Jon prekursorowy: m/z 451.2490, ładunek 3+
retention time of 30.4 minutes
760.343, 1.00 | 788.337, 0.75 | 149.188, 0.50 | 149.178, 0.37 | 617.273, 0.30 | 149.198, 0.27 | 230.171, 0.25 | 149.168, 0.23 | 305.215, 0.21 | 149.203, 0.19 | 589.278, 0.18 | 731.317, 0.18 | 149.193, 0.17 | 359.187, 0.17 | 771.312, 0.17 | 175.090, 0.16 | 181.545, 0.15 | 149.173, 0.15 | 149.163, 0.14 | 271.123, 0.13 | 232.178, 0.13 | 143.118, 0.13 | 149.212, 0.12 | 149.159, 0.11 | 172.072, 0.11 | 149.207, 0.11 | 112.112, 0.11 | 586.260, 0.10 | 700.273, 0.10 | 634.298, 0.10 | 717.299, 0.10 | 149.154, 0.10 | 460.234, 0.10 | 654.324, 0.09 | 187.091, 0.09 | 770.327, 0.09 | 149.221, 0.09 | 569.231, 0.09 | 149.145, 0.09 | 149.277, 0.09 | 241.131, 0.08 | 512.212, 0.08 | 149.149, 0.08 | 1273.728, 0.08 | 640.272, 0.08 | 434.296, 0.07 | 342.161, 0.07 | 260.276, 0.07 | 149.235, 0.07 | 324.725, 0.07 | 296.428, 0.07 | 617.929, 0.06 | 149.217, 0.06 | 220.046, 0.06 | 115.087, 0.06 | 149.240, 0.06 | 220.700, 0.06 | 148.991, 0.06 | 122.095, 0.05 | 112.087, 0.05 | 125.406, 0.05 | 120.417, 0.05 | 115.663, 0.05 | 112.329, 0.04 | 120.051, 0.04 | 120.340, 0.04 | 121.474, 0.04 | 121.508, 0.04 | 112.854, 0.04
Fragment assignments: b3 +AMR 359.187 | b5 +EE 617.273 | b6 +N 731.317 | b7 +G 788.337 | y1-NH3 434.296 | b3-NH3 342.161 | b7-H2O 770.327 | b7-NH3 771.312 | a2 175.090 | a5 589.278 | a7 760.343 | imm R-NH3 112.087 | tag ion 305.215
Likeliest peptide: AMREENGLK[+304.2071]
Probability: 0.95
Elemental formula: C50[13C]7H99N15[15N]2O18S; Monoisotopic mass: 1350.7250 Da; Mass error: +0.1 ppm; Bond coverage: 4 of 8; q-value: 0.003

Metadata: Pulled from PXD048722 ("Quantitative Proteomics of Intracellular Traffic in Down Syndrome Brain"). organism=Mus musculus. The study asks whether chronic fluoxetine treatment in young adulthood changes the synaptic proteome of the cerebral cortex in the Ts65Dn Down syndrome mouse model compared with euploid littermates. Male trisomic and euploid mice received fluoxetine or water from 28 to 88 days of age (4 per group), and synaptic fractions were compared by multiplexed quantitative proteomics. The sample: strain: Ts65Dn x B6C3F1 offspring; material: cerebral cortex synaptic fraction; extract: Triton-insoluble synaptic fraction. The proteins had been digested by trypsin. The instrument in this experiment was Orbitrap Fusion.